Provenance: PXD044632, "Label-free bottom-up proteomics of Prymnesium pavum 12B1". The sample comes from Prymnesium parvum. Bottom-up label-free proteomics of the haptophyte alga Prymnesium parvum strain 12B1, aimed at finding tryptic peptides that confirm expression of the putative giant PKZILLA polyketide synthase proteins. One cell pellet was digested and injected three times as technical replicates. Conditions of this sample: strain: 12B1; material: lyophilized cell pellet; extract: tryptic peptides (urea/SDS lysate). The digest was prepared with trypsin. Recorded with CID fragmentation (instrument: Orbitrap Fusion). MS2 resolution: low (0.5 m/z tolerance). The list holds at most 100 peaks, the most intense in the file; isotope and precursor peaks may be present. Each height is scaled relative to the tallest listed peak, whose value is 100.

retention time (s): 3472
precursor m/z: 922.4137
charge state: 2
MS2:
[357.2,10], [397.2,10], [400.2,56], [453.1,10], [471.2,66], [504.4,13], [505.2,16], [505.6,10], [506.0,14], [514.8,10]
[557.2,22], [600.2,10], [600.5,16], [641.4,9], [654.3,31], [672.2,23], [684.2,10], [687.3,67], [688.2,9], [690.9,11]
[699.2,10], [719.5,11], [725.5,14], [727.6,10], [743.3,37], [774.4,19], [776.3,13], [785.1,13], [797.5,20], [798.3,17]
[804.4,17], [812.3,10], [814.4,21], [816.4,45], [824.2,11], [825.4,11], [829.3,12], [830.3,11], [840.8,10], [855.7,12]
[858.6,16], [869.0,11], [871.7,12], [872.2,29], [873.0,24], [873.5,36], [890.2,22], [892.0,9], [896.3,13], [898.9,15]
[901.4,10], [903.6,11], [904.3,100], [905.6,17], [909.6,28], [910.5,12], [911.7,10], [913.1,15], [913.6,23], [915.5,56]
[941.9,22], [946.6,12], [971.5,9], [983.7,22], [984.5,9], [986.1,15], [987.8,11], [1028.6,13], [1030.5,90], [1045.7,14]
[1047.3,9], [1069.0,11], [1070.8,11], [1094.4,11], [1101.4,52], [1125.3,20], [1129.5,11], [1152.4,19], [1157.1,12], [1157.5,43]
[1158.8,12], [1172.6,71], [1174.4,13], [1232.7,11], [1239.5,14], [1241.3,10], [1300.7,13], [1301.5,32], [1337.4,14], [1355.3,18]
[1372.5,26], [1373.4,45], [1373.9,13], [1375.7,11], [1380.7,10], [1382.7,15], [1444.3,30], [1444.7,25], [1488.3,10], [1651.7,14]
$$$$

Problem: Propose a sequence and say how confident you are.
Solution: {"VGEADAEAADVESEAPQR": "very high"}

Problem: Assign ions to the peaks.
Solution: 357.2 b4, 400.2 y3, 471.2 y4, 600.2 y5, 654.3 b7-18, 672.2 b7, 687.3 y6, 688.2 y6 iso1, 743.3 b8, 814.4 b9, 816.4 y7, 901.4 a10, 913.6 prec-18(2+), 915.5 y8, 1030.5 y9, 1101.4 y10, 1157.5 b12, 1172.6 y11, 1301.5 y12, 1372.5 y13, 1444.7 b15, 1651.7 b17-18

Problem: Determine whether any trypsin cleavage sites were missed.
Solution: No missed sites.

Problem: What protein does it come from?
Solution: Delta-1-pyrroline-5-carboxylate synthase (AB1Y20_023547, A0AB34JH16), residues 274 to 291.

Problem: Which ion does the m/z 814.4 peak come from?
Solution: m/z 814.4 corresponds to b9, i.e. the first 9 residues (VGEADAEAA), charge 1+.

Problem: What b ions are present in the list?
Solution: b4, b7, b8, b9, b12 and b15.